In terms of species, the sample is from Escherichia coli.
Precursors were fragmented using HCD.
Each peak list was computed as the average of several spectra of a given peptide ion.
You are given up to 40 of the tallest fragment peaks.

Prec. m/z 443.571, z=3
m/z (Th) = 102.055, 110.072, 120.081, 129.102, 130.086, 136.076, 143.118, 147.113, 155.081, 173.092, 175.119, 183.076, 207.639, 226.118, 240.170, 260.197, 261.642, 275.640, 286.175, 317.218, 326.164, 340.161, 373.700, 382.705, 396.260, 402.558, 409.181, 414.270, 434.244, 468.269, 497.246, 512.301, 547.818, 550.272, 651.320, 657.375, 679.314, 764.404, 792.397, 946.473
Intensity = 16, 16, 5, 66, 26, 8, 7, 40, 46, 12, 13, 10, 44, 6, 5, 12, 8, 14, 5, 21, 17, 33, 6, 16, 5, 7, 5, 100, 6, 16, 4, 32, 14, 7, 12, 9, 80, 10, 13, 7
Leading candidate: EAAM(+57.02)RGEIPGLK (0.65); else (+57.02)-EAAMRGEIPGLK (0.15); else EAAMRGE(+57.02)IPGLK (0.10)
From protein: Small ribosomal subunit protein uS14 (rpsN, P0AG59)
Position in protein: 86-97
Peak identities (first sequence): y4 414.270; y1-H2O 129.102; y4++ 207.639; y1 147.113; y1-NH3 130.086; y3 317.218; a1 102.055; a2 173.092; y2 260.197; b2-H2O 183.076; y4-H2O 396.260